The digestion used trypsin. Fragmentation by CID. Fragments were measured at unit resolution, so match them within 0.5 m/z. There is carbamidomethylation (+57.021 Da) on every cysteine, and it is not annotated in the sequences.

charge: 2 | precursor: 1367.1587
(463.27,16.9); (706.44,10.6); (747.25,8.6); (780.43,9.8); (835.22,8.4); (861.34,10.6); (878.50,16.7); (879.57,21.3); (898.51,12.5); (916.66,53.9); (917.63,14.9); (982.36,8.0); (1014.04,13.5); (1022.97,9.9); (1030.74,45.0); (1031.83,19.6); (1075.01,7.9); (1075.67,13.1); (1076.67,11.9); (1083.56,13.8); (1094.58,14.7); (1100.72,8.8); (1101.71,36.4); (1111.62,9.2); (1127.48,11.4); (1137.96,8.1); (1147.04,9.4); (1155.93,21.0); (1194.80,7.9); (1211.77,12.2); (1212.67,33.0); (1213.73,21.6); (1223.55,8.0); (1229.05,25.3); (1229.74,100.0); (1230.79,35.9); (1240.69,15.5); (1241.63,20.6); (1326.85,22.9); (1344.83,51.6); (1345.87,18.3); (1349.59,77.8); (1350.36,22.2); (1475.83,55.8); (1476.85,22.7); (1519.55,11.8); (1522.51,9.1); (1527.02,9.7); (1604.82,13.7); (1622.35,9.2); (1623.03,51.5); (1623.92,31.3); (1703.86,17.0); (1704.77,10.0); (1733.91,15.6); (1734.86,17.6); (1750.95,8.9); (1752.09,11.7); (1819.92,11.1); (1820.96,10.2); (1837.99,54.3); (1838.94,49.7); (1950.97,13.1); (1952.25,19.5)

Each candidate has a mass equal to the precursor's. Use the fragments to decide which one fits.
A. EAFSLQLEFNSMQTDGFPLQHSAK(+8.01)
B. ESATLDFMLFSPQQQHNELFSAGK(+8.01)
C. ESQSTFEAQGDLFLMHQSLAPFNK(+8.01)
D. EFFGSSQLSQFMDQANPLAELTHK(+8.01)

D, which is EFFGSSQLSQFMDQANPLAELTHK(+8.01).

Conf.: very strong, 99%
Fragment assignments: {"b4-H2O": 463.27, "y6": 706.44, "b8-H2O": 878.50, "b8-NH3": 879.57, "y8": 916.66, "y8 13C": 917.63, "y9": 1030.74, "y9 13C": 1031.83, "a10 or y19²⁺": 1083.56, "b10-NH3": 1094.58, "y10": 1101.71, "b10": 1111.62, "y21²⁺": 1155.93, "y11-H2O": 1211.77, "y11": 1229.74, "y11 13C": 1230.79, "b11-H2O": 1240.69, "b11-NH3": 1241.63, "y12-H2O": 1326.85, "y12": 1344.83, "y12 13C": 1345.87, "y13": 1475.83, "y13 13C": 1476.85, "a14 or y14-H2O": 1604.82, "y14": 1623.03, "y14 13C": 1623.92, "b15": 1703.86, "b15 13C": 1704.77, "y15-NH3": 1733.91, "y15-NH3 13C": 1734.86, "y15": 1750.95, "y15 13C": 1752.09, "y16-H2O": 1819.92, "y16": 1837.99, "y16 13C": 1838.94, "y17": 1950.97}